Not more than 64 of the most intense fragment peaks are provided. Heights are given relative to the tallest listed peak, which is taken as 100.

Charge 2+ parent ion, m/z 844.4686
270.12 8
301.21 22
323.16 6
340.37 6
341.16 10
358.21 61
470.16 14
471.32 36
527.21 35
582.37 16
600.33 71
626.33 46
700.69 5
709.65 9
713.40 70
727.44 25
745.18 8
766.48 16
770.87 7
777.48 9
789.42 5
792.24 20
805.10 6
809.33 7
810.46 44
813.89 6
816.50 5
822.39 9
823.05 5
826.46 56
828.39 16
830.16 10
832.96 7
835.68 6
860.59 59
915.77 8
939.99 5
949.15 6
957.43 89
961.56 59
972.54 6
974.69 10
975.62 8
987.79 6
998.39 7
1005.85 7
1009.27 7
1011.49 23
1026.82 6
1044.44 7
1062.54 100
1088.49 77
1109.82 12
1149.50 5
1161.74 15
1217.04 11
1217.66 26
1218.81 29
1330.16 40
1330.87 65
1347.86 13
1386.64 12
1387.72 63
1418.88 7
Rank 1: (carb)-LIAEGVTTFIEIGPGK
Posterior probability: 90%
Other possibilities: none
Mass error: +2.0 ppm; Matched intensity: 71%; Cleavages seen: 13 of 15; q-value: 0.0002; Source protein: Malonyl CoA-acyl carrier protein transacylase (fabD, P71019); Location: 264-279; Organism: Bacillus subtilis
Explained peaks:
301.21: y3+ +PGK
358.21: y4+ +G
471.32: y5+ +I
600.33: y6+ +E
713.40: y7+ +I
860.59: y8+ +F
961.56: y9+ +T
1062.54: y10+ +T
1161.74: y11+ +V
1218.81: y12+ +G
1347.86: y13+ +E
1418.88: y14+ +A
766.48: y15++ +I
270.12: b2+ +(carb)-LI
470.16: b4+ +AE
527.21: b5+ +G
626.33: b6+ +V
727.44: b7+ +T
828.39: b8+ +T
1088.49: b10+ +FI
1217.66: b11+ +E
1387.72: b13+ +IG
582.37: y6-H2O+
323.16: b3-H2O+
810.46: b8-H2O+
957.43: b9-H2O+
341.16: b3+ or y4-NH3+
835.68: prec-H2O++

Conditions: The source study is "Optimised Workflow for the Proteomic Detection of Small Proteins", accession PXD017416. The sample under study is from Bacillus subtilis subsp. subtilis str. 168. The protease here was trypsin. Dissociation method: CID. MS2 resolution: low (0.5 m/z tolerance).